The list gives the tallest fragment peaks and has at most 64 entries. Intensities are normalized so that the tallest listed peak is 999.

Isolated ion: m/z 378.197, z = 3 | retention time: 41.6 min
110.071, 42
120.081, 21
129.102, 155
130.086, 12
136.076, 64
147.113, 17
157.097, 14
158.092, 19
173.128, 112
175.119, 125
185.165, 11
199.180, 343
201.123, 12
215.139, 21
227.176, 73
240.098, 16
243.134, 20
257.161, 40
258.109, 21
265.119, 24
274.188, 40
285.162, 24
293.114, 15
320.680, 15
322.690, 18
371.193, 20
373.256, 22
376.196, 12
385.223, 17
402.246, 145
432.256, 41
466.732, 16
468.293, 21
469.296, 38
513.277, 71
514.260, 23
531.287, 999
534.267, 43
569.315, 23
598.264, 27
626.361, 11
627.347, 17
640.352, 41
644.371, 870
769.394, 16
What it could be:
* SLYEAHSGLR | 0.95
Modified residues: none | Chemical formula: C49H77N15O16 | Matched intensity: 15% | Bond coverage: 6 of 9 | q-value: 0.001 | Precursor neutral mass: 1131.569 Da
Ion assignments: 110.071 (immonium H), 136.076 (immonium Y), 158.092 (y1-NH3), 173.128 (a2), 175.119 (y1), 201.123 (b2), 285.162 (y5²⁺), 320.680 (y6²⁺), 376.196 (y7-H2O²⁺), 432.256 (y4), 466.732 (y8²⁺), 569.315 (y5), 640.352 (y6), 769.394 (y7)

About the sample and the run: The peptides result from digestion with trypsin. The measurements used Orbitrap Exploris 480 as the mass spectrometer and HCD for fragmentation.